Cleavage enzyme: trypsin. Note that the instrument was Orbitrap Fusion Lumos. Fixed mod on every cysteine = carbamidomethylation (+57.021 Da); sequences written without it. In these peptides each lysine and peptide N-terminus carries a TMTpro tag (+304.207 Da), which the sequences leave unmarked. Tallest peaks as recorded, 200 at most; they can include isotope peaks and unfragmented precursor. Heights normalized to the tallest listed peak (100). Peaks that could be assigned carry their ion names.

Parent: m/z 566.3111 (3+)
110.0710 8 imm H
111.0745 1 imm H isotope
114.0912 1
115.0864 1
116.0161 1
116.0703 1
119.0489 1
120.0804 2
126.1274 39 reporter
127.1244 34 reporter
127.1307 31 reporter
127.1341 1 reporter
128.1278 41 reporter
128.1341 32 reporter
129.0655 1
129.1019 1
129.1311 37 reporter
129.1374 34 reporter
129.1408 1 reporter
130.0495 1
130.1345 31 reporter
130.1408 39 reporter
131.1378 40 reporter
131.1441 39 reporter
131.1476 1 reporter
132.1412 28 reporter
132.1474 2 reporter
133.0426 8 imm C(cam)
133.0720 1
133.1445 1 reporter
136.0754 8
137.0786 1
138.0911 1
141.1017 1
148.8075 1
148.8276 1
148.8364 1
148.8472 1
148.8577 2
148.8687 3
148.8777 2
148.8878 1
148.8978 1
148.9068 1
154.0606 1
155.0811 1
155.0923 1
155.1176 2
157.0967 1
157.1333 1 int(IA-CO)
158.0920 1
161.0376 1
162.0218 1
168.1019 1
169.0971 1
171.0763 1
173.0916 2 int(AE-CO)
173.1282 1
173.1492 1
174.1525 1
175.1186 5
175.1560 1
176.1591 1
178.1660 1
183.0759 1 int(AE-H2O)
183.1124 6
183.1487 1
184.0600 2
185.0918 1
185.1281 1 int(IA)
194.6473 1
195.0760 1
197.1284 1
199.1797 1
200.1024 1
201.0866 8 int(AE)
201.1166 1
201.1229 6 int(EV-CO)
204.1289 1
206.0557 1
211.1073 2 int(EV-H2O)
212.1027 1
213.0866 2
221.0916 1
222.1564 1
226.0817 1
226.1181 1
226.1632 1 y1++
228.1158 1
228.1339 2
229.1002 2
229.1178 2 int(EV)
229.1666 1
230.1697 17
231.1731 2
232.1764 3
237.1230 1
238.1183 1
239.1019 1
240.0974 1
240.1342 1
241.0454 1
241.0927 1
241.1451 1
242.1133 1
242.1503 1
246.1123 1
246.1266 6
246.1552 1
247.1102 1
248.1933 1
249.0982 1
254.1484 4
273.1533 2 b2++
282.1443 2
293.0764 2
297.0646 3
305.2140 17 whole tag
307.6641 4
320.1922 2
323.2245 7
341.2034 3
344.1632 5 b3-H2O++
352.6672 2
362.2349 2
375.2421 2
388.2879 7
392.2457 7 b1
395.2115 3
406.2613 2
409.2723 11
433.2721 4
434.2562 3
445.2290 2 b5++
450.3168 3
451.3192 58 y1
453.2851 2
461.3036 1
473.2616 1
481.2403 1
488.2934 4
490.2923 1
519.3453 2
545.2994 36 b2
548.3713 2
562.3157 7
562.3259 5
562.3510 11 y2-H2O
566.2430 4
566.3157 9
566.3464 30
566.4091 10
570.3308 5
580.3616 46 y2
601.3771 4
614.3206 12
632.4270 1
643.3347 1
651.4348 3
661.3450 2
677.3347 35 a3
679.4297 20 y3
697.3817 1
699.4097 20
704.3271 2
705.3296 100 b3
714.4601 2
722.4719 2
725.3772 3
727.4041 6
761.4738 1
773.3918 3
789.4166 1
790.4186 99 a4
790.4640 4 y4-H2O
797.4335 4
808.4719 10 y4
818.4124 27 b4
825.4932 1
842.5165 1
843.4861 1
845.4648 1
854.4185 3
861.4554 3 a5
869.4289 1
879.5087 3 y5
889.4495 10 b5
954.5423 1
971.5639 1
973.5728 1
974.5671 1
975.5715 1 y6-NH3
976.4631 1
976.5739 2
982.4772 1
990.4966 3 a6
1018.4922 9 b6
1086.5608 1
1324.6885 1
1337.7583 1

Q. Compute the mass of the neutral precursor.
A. Take the m/z, subtract 1.00728, multiply what remains by 3, and you get 1695.911 Da.

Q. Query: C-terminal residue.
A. K, lysine.

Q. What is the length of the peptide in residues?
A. The peptide has 9 residues.

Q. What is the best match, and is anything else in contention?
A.
* SH[+15.9949]CIAEVEK	0.90